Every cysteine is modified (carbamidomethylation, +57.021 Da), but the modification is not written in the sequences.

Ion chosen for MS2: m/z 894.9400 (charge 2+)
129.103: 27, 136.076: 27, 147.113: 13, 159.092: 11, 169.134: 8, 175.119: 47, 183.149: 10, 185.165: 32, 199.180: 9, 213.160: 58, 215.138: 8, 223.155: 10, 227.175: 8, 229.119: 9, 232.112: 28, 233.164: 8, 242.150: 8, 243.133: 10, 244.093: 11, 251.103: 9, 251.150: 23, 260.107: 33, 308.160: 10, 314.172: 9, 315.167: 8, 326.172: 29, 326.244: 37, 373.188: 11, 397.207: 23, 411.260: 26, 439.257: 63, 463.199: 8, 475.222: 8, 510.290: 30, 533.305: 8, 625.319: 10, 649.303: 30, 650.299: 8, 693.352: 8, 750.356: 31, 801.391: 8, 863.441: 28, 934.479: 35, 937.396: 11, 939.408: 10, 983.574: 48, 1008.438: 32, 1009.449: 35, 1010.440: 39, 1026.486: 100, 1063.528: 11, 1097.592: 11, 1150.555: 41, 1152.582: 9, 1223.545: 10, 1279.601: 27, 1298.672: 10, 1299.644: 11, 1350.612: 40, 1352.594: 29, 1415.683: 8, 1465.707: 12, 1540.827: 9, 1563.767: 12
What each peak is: 136.076 = imm Y; 175.119 = y1; 308.160 = b3-H2O; 314.172 = LAE internal; 326.172 = b3; 411.260 = a4; 439.257 = b4; 510.290 = b5; 649.303 = y5; 750.356 = y6; 863.441 = y7; 934.479 = y8; 1063.528 = y9; 1150.555 = y10; 1279.601 = y11
Ranking:
1. [Gln->pyro-Glu]-QTLLAESEALTSYSHR - high
Mods: cyclisation to pyroglutamate on the N-terminus
Chemical formula: C77H121N21O28
Theoretical neutral mass: 1787.8690 Da
Error: -2.0 ppm
Intensity explained: 33%
Bond coverage: 10 of 15
Protein match: Voltage-gated chloride channel TMC4 (TMC4, Q7Z404)
Position in protein: 279-294
Taxon: Homo sapiens
Measured neutral mass: 1787.865 Da
Order not fixed by the main ion series: Q1-L3, S12-H15

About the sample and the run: Species sampled: Homo sapiens. Sample conditions: material: colon mucosa biopsy (sigmoid); clinical group: ulcerative colitis (non-inflamed tissue); method: nanoLC C18, Q Exactive Plus, positive DDA, label-free. Cleavage enzyme: trypsin. Fragmentation by HCD.